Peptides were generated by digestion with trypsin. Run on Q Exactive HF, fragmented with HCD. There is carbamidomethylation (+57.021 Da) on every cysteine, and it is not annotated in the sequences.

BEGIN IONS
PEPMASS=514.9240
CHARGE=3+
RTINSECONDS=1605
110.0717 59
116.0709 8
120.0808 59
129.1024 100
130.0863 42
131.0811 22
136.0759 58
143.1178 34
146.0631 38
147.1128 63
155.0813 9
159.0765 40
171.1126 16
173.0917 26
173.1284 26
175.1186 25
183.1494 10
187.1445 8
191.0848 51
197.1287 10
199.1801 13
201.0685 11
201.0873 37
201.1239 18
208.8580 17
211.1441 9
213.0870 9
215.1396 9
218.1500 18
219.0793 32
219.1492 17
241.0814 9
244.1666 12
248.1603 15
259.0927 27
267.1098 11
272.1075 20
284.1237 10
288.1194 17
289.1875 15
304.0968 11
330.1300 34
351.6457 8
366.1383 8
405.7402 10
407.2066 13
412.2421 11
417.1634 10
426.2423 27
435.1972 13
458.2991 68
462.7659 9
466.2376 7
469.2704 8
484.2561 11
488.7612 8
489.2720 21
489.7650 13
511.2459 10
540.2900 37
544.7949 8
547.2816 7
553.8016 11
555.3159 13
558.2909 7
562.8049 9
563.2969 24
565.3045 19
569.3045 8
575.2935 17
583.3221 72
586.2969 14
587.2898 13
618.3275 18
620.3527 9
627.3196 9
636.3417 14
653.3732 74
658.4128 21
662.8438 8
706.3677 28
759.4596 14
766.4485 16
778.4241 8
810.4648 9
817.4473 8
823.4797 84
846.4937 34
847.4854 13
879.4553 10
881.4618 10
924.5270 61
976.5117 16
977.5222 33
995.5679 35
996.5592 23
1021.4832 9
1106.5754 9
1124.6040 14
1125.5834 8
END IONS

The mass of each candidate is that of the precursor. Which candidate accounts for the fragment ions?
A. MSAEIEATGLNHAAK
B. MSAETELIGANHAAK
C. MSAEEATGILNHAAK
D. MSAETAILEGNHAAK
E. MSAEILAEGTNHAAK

C
Matched b and y ions per candidate: 12 for A, 11 for B, 18 for C, 11 for D and 11 for E.

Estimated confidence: firm
Interpreted peaks: y1-18 (129.1024) | y8 (823.4797) | y6 (653.3732) | y1 (147.1128) | y9 (924.5270) | immonium H (110.0717) | a2 (191.0848) | y1-17 (130.0863) | y5 (540.2900) | y10 (995.5679) | int AEE (330.1300) | b2 (219.0793) | y14^2 (706.3677) | y4 (426.2423) | y10-18^2 (489.2720) | b3-18 (272.1075) | y2-17 (201.1239) | y12-18^2 (618.3275) | y2 (218.1500) | int SAE (288.1194) | y7 (766.4485) | y3 (289.1875) | y6-17 (636.3417) | y11 (1124.6040) | y10-17^2 (489.7650) | b2-18 (201.0685) | y8^2 (412.2421) | y11-18^2 (553.8016) | int SAEE (417.1634) | y11^2 (562.8049) | y9^2 (462.7659) | y12^2 (627.3196) | y13^2 (662.8438)